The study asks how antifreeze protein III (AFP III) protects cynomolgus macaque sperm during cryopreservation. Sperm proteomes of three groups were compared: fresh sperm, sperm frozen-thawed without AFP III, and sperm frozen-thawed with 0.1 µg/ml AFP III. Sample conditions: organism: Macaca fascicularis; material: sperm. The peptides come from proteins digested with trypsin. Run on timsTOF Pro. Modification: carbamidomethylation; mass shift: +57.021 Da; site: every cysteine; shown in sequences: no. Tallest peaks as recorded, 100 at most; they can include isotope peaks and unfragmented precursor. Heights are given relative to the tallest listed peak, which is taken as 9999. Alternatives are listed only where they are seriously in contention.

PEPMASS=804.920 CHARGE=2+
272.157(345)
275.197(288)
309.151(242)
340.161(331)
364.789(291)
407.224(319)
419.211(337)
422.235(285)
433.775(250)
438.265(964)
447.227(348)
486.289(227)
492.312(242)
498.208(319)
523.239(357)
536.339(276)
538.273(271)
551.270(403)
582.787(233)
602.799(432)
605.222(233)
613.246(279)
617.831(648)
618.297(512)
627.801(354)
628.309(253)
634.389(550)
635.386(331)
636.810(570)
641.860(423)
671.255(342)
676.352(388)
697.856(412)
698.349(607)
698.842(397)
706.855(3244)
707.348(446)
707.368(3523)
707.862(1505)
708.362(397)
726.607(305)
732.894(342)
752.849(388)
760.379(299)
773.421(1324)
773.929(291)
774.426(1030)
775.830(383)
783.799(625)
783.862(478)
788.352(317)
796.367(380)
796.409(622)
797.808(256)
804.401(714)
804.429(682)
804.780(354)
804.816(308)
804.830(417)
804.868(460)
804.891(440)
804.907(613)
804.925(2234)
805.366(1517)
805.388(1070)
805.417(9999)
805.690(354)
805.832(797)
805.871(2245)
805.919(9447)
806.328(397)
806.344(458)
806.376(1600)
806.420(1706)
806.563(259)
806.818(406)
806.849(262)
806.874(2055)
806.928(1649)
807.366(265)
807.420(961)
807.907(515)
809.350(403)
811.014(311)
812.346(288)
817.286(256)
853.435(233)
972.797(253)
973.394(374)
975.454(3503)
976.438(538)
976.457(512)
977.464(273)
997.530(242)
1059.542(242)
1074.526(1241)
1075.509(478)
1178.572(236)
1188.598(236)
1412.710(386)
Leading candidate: PVPQLVPETEDEKK - low, 55%; else none of these - low, 45%
Measured neutral mass: 1607.825 Da
Ions assigned:
422.24,b4
438.27,int VPQL
634.39,b6
697.86,y12-H2O²⁺
698.35,y12-NH3²⁺
706.86,y12²⁺
796.41,precursor-NH3²⁺
804.93,precursor²⁺
975.45,y8
976.46,y8 iso1
977.46,y8 iso2
1074.53,y9
1188.60,b11-NH3
1412.71,y12